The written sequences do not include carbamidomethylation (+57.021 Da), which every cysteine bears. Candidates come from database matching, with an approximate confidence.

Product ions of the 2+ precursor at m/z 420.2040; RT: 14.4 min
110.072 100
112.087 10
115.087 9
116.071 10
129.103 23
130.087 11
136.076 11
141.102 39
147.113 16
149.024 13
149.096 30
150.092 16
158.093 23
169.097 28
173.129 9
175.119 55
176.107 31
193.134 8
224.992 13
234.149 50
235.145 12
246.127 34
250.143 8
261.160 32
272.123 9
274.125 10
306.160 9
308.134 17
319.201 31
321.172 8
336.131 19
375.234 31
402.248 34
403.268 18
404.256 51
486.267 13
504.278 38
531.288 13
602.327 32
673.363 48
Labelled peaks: [(175.119, "y1 +R"), (375.234, "y3 +SL"), (504.278, "y4 +E"), (321.172, "y5^2+ +H"), (336.131, "b3 +(pyro)-QSH"), (158.093, "y1-NH3"), (486.267, "y4-H2O"), (308.134, "a3"), (110.072, "Imm-H"), (112.087, "Imm-R-NH3")]
ID: (pyro)-QSHESLR
Estimated probability: 0.99
Formula: C34H54N12O13 | Monoisotopic mass: 838.3933 Da | Mass error: +0.1 ppm | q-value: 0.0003 | From protein: GH11113p (Galk, Q95U34) | Position in protein: 393-399 | Protein's organism: Drosophila melanogaster | Measured neutral mass: 838.393 Da | Order taken from the database: Q1-S2, S5-L6

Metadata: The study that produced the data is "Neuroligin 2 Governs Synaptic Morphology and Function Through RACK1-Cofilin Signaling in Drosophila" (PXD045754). The sample was taken from Drosophila melanogaster. The sample: extract: affinity pull-down. Digestion protease: trypsin. Data were collected with HCD fragmentation on Q Exactive.